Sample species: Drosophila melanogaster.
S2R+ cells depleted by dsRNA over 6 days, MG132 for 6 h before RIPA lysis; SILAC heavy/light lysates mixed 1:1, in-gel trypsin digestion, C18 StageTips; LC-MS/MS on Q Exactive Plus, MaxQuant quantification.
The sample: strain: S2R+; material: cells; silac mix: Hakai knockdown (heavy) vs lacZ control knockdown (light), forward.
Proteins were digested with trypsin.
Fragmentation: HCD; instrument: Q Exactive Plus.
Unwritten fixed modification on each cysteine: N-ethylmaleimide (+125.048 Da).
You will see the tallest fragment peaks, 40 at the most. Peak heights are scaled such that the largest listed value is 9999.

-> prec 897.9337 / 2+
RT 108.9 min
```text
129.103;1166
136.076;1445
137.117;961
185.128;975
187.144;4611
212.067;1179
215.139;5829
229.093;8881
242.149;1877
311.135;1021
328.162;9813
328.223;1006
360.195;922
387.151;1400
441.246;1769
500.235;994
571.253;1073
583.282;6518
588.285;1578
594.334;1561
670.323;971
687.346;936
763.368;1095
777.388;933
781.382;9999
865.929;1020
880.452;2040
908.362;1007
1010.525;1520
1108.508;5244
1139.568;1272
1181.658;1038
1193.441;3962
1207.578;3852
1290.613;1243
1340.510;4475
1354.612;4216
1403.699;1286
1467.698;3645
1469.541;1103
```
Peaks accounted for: y7 (781.382), b3 (328.162), b2 (229.093), y5 (583.282), y9 (1108.508), y11 (1354.612), y10 (1207.578), y12 (1467.698), y8 (880.452), b4 (441.246), b5 (588.285), y12-CH4SO (1403.699), y11-CH4SO (1290.613), b2-NH3 (212.067), y7-H2O (763.368), b5-NH3 (571.253), b3-NH3 (311.135), precursor-CH4SO^2 (865.929), b6-NH3 (670.323), y1-H2O (137.117), b6 (687.346), VLM(ox) internal (360.195)
Hits:
* NNVLM(ox)VCVPTPEDSK(+8) [confident, 99%]
Modified residues: oxidation on M5 and a heavy SILAC label on K15
Chemical formula: C69[13C]6H123N17[15N]2O27S2
Cleavages seen: 8 of 14
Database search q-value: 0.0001
Protein match: Nuclear pore complex protein Nup50 (Nup50, Q7K0D8)
Protein positions: 524-538
Species: Drosophila melanogaster